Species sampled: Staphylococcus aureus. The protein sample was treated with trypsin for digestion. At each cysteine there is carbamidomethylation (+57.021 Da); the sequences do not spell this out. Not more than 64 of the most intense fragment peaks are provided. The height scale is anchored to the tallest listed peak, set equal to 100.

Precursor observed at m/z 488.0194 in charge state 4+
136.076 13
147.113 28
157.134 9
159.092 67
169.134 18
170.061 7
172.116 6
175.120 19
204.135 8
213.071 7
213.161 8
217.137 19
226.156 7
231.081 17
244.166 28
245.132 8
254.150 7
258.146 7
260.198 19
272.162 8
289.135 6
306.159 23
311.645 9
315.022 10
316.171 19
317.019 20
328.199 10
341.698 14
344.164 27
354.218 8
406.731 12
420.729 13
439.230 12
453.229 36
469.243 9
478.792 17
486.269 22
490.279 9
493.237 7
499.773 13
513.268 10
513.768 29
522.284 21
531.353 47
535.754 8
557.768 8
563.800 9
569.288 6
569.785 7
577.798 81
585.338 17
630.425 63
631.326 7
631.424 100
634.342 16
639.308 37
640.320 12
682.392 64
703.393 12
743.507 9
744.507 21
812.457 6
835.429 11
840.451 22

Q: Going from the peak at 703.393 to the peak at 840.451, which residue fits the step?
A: The spacing comes out at 137.058. That corresponds to histidine (H), residue mass 137.059.

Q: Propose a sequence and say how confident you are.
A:
1. YRLGVNHWQIPVNQPK: 99%

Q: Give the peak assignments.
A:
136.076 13 Imm-Y
147.113 28 y1
157.134 9 n/a
159.092 67 Imm-W
169.134 18 n/a
170.061 7 n/a
172.116 6 n/a
175.120 19 n/a
204.135 8 n/a
213.071 7 n/a
213.161 8 n/a
217.137 19 n/a
226.156 7 y2-H2O
231.081 17 n/a
244.166 28 y2
245.132 8 n/a
254.150 7 n/a
258.146 7 n/a
260.198 19 n/a
272.162 8 n/a
289.135 6 n/a
306.159 23 n/a
311.645 9 n/a
315.022 10 n/a
316.171 19 n/a
317.019 20 n/a
328.199 10 n/a
341.698 14 y6 2+
344.164 27 n/a
354.218 8 y3-H2O
406.731 12 n/a
420.729 13 b7 2+
439.230 12 int(PVNQ)
453.229 36 n/a
469.243 9 y4-NH3
478.792 17 n/a
486.269 22 y4
490.279 9 b4
493.237 7 n/a
499.773 13 n/a
513.268 10 n/a
513.768 29 b8 2+
522.284 21 n/a
531.353 47 n/a
535.754 8 n/a
557.768 8 n/a
563.800 9 n/a
569.288 6 b9-NH3 2+
569.785 7 b9-NH3 2+ isotope
577.798 81 b9 2+
585.338 17 y5
630.425 63 n/a
631.326 7 n/a
631.424 100 n/a
634.342 16 b10 2+
639.308 37 n/a
640.320 12 n/a
682.392 64 y6
703.393 12 b6
743.507 9 n/a
744.507 21 n/a
812.457 6 a7
835.429 11 n/a
840.451 22 b7